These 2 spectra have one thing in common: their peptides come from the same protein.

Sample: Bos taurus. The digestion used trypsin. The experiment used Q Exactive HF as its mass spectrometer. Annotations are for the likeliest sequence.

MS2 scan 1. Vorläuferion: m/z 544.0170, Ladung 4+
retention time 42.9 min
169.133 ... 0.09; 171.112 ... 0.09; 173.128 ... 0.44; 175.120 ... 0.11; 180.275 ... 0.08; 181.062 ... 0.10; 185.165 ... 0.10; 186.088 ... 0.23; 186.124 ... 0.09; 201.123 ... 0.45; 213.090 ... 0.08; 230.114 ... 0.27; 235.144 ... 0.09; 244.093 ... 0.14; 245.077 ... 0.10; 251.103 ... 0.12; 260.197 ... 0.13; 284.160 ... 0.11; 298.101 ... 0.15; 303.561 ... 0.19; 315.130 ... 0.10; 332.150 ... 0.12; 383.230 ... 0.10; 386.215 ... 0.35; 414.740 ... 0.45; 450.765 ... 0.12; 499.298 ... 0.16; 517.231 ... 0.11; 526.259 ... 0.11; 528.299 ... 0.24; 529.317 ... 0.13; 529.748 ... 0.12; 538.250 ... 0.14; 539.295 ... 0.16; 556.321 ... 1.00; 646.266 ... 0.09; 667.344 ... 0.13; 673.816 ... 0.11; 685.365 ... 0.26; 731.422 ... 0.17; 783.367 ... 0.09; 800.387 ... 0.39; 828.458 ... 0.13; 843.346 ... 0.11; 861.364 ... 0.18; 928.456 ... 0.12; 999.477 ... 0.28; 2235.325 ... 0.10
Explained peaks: 230.114 [y2], 386.215 [y3], 499.298 [y4], 556.321 [y5], 685.365 [y6], 800.387 [y7], 928.456 [y8], 999.477 [y9], 517.231 [b5], 646.266 [b6], 861.364 [b8], 538.250 [b10++], 213.090 [y2-NH3], 539.295 [y5-NH3], 667.344 [y6-H2O], 783.367 [y7-NH3], 315.130 [b6-NH3++], 843.346 [b8-H2O], 171.112 [int VA], 173.128 [int SI-CO], 186.124 [int KG], 201.123 [int SI], 244.093 [int QD], 245.077 [int DE]
Putative IDs: {"DDKGTEQSITVAQDEGIRPN": "99%"}

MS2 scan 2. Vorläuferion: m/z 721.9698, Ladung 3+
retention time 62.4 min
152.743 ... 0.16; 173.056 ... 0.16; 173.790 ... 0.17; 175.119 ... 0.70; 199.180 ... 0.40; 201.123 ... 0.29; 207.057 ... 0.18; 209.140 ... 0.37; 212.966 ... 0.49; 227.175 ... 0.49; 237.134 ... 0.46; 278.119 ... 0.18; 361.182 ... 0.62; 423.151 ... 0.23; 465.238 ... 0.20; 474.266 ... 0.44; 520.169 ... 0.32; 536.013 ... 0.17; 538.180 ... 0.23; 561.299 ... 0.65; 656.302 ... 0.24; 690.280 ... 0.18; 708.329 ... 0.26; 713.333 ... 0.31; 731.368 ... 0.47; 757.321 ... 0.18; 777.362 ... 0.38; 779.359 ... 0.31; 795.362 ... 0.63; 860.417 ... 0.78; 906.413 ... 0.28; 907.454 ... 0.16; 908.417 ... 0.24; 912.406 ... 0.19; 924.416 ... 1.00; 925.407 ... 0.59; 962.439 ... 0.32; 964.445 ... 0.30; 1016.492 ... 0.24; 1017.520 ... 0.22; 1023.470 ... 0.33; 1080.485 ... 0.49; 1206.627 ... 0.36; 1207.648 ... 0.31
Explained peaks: 175.119 [y1], 361.182 [y3], 474.266 [y4], 561.299 [y5], 708.329 [y6], 795.362 [y7], 924.416 [y8], 1023.470 [y9], 1080.485 [y10], 757.321 [y14++], 173.056 [b2], 423.151 [b4], 538.180 [b5], 731.368 [y7-CH4SO], 777.362 [y7-H2O], 906.413 [y8-H2O], 1016.492 [y10-CH4SO], 520.169 [b5-H2O], 690.280 [b7-H2O], 201.123 [int SL]
Putative IDs: {"N[Deamidated]GSYDIGMAC[Propionamide]GVESM[Oxidation]SLADR": "95%"}

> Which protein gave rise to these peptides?
Acetyl-CoA acyltransferase 1 (ACAA1, Q3ZC41).

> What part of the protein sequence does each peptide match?
NGSYDIGMACGVESMSLADR (139-158), DDKGTEQSITVAQDEGIRPN (232-251).

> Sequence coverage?
40 of 424 residues covered (9%).